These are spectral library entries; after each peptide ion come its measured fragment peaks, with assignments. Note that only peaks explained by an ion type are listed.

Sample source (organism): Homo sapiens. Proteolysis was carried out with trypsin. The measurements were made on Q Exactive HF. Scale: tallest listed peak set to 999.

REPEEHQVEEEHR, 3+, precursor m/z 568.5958
110.07 : 877 "imm(H)"
175.12 : 678 "y1"
312.18 : 612 "y2"
389.68 : 438 "b6^2"
453.71 : 999 "b7^2"
562.92 : 268 "prec-NH3^3"
641.29 : 672 "b5"
699.31 : 596 "y5"
778.35 : 483 "b6"
798.38 : 557 "y6"
926.44 : 271 "y7"
Conf.: high